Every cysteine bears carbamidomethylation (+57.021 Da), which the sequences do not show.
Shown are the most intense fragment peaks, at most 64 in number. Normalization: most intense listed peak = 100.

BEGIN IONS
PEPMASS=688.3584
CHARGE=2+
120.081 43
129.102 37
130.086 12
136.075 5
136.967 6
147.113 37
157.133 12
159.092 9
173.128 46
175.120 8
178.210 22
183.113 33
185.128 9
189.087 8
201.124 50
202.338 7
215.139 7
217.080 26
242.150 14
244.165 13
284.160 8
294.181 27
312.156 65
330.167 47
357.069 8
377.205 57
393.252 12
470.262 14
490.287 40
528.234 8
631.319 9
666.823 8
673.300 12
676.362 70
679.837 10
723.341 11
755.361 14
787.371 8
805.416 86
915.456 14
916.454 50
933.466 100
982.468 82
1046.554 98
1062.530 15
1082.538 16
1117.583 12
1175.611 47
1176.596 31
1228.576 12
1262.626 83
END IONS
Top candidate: ISELQEWLTEK
Confidence: 99%
Monoisotopic mass: 1374.7031 Da | Share of listed intensity explained: 72% | Cleavages seen: 9 of 10 | Taxon: Trichoplusia ni | Order not shown by the fragments: T9-E10
Peaks accounted for: 147.113 [y1], 377.205 [y3], 490.287 [y4], 676.362 [y5], 805.416 [y6], 933.466 [y7], 1046.554 [y8], 1175.611 [y9], 1262.626 [y10], 201.124 [b2], 330.167 [b3], 129.102 [y1-H2O], 130.086 [y1-NH3], 915.456 [y7-H2O], 916.454 [y7-NH3], 183.113 [b2-H2O], 312.156 [b3-H2O], 1082.538 [b9-H2O], 173.128 [a2], 679.837 [parent-NH3²⁺], 189.087 [internal SE-CO], 215.139 [internal LT], 217.080 [internal SE], 242.150 [internal LQ], 159.092 [imm(W)]

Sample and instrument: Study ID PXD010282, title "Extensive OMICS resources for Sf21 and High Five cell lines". The study's record names Spodoptera frugiperda and Trichoplusia ni. The sample: strain: High Five; material: cells; extract: tryptic peptides, high pH reversed-phase prefractionated; method: MaxQuant Andromeda peak list, HCD FTMS. The proteins had been digested by trypsin. Multiply charged fragments may be listed at their singly charged m/z, since the data were charge-deconvoluted.